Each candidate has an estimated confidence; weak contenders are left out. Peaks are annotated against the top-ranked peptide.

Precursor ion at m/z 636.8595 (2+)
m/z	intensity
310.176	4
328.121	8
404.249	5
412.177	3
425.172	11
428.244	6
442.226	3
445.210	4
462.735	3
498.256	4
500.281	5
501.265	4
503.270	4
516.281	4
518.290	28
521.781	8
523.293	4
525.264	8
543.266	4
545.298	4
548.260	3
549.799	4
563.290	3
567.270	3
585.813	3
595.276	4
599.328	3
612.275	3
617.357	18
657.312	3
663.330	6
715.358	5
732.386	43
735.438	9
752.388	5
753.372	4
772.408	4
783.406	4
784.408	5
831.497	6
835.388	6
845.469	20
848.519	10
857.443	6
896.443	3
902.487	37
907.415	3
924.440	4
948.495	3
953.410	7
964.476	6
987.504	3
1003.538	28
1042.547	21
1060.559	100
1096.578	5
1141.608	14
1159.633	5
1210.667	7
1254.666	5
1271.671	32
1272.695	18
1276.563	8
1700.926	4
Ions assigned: 404.249 is y4; 428.244 is b5; 442.226 is int(IDVN); 500.281 is y5-H2O; 501.265 is y5-NH3; 518.290 is y5; 521.781 is y11-H2O++; 617.357 is y6; 715.358 is y7-NH3; 732.386 is y7; 845.469 is y8; 902.487 is y9; 1003.538 is y10; 1042.547 is y11-H2O; 1060.559 is y11; 1141.608 is y12-H2O; 1159.633 is y12
Plausible peptides:
* LVGTGIDVNLSGK	confident, 99%
Calculated monoisotopic mass: 1271.7085 Da; Precursor mass error: -3.2 ppm; Backbone bonds with an ion: 9 of 12; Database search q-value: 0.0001; Precursor neutral mass: 1271.704 Da

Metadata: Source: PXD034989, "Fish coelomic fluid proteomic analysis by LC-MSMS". Proteolytic enzyme: trypsin. Note that the instrument was timsTOF Pro.